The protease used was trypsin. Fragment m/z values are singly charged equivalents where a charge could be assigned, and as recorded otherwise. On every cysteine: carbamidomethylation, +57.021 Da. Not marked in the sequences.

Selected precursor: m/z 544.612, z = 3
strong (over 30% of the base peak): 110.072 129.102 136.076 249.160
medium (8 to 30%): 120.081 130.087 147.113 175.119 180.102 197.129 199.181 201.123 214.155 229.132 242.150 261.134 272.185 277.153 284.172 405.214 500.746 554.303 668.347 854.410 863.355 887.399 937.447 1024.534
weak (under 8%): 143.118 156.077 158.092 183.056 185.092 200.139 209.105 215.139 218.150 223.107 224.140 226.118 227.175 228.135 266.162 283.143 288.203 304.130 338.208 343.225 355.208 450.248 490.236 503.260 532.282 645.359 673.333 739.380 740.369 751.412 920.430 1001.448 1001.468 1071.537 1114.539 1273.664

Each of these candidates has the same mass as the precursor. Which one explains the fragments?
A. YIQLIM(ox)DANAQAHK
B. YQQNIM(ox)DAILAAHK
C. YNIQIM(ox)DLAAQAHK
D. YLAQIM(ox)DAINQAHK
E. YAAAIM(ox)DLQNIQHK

YIQLIM(ox)DANAQAHK, listed as A.

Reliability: secure, 99%
Peak labels: H immonium at 110.072, y1-H2O at 129.102, y1-NH3 at 130.087, Y immonium at 136.076, y1 at 147.113, int(LI-CO) at 199.181, int(AH) at 209.105, int(IQ-CO) at 214.155, int(LI) at 227.175, int(IQ) at 242.150, a2 at 249.160, y2-H2O at 266.162, b2 at 277.153, y2 at 284.172, y3 at 355.208, b3 at 405.214, y5 at 554.303, y6 at 668.347, y7 at 739.380, y8 at 854.410, y9-CH4SO at 937.447, y9 at 1001.448, y10 at 1114.539